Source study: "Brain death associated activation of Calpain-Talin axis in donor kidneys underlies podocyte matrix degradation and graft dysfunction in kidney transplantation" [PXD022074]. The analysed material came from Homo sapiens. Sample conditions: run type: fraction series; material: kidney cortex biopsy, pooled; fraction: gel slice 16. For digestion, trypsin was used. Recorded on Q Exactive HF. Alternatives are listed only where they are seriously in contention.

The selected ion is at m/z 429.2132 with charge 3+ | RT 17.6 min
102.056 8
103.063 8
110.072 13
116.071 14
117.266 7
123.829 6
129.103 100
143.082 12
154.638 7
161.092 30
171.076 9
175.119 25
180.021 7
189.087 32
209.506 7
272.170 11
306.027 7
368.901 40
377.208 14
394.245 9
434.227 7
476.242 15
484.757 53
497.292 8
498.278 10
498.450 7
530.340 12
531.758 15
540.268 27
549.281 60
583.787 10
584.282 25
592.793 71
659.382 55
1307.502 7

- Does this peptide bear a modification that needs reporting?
  Modifications to report: none.

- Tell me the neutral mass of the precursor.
  1284.618 Da, found by subtracting 1.00728 from the m/z and multiplying the difference by 3.

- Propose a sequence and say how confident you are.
  #1 TSETNHTSRPR: 99%

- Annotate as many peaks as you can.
  y10^2 = 592.793, y9^2 = 549.281, y8^2 = 484.757, b2 = 189.087, a2 = 161.092, y9-H2O^2 = 540.268, y1 = 175.119, y10-NH3^2 = 584.282, y8-NH3^2 = 476.242, y6^2 = 377.208, imm. H = 110.072, y2 = 272.170, y4-NH3 = 498.278, y10-H2O^2 = 583.787, b2-H2O = 171.076, imm. E = 102.056, y4-H2O = 497.292, y7^2 = 434.227

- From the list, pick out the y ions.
  y1, y2, y6, y7, y8, y9 and y10.

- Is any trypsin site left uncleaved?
  The peptide contains none.

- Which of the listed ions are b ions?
  b2.